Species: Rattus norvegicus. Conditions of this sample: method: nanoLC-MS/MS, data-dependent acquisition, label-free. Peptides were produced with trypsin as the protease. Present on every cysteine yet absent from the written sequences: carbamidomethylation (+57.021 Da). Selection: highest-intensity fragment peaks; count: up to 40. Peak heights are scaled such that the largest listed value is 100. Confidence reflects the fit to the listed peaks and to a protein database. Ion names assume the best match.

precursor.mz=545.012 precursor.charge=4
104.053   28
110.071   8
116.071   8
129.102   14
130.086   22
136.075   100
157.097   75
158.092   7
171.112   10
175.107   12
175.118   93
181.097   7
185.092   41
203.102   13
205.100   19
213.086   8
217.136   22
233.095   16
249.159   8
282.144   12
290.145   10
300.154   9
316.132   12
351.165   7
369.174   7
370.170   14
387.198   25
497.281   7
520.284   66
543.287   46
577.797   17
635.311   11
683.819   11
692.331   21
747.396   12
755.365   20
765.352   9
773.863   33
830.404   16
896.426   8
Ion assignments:
175.118  y1
290.145  y2
387.198  y3
543.287  y5
755.365  y7
520.284  y9^2
577.797  y10^2
635.311  y11^2
692.331  y12^2
773.863  y13^2
830.404  y14^2
185.092  b2
158.092  y1-17
370.170  y3-17
683.819  y12-17^2
765.352  y13-17^2
369.174  b4-18
157.097  a2
175.107  int. TT-28
203.102  int. TT
205.100  int. TM-28
213.086  int. PD
233.095  int. TM
282.144  int. PTT-18
300.154  int. PTT
497.281  int. DKRP
104.053  immonium M
136.075  immonium Y
Rank 1: SPTTMIYNDDKRPDGVPDR
ID confidence: 0.99
Calculated monoisotopic mass: 2176.0219 Da
Protein match: Ig-like domain-containing protein (AC109901.2, D3ZE07)
Protein positions: 44-62
Protein's organism: Rattus norvegicus
Precursor neutral mass: 2176.019 Da